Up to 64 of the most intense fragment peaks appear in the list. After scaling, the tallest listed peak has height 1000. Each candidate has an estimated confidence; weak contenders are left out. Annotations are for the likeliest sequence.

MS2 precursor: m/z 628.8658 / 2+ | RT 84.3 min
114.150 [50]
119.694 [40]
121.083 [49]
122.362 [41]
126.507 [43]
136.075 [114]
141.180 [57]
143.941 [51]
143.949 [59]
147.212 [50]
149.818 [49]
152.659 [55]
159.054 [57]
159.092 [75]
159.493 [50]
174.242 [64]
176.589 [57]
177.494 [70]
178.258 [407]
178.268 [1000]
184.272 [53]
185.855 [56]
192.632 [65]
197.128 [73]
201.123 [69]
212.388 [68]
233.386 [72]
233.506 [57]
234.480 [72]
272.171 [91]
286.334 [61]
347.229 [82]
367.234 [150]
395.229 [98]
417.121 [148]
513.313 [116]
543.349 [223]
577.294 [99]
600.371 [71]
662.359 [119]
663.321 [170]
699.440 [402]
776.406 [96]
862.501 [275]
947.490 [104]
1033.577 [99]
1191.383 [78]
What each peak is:
| m/z | ion |
|---|---|
| 347.23 | y3+ +SLK |
| 543.35 | y5+ +PV |
| 699.44 | y7+ +GV |
| 862.50 | y8+ +Y |
| 395.23 | b4+ |
| 367.23 | a4+ |
| 136.08 | imm Y |
Peptide matches: {"(pyro)-QGLLYGVPVSLK": "90%"}
Elemental formula: C60H97N13O16; Calculated mass: 1255.7176 Da; Precursor mass error: -0.5 ppm; Cleavages seen: 4 of 11; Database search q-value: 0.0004; Protein: Fatty-acid amide hydrolase 1 (FAAH, A0A2I3MQV6); Location: 425-436; Neutral mass: 1255.717 Da

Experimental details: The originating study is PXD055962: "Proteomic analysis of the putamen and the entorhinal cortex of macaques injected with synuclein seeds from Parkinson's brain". Conditions of this sample: organism: Papio (baboon). The proteins were cleaved with trypsin. Measured on Orbitrap Fusion Lumos (HCD).